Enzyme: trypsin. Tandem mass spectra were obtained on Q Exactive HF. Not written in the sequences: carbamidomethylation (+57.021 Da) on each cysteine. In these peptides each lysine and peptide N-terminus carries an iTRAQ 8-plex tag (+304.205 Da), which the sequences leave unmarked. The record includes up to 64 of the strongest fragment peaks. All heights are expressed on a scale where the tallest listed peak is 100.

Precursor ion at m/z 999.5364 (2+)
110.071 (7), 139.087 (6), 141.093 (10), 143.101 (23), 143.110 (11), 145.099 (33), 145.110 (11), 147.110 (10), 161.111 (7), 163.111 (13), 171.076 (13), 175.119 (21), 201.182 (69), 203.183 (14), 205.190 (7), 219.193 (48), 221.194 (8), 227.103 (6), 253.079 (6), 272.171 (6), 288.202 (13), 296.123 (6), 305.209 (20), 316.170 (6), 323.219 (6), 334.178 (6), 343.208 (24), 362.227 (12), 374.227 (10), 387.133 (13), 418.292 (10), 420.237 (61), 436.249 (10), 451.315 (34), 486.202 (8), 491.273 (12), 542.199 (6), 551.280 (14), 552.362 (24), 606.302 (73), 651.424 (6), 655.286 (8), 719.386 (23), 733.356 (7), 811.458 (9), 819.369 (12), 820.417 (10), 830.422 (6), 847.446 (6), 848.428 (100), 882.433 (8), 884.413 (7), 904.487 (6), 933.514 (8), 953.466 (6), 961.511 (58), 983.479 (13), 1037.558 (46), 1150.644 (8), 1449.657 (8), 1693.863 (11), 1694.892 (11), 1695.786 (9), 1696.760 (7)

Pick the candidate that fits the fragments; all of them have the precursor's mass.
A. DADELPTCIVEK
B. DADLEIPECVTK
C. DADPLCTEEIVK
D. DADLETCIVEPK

B - DADLEIPECVTK. Matched ions (b and y): 6 for A, 12 for B, 4 for C and 7 for D.

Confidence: high, 99%
Fragment matches: 848.428 b5; 606.302 b3; 420.237 b1; 961.511 b6; 1037.558 y6; 451.315 y1; 552.362 y2; 719.386 b4; 305.209 tag ion; 387.133 internal PEC; 491.273 b2; 811.458 y4; 933.514 a6; 1150.644 y7; 486.202 internal PECV; 651.424 y3; 830.422 b5-H2O; 227.103 internal PE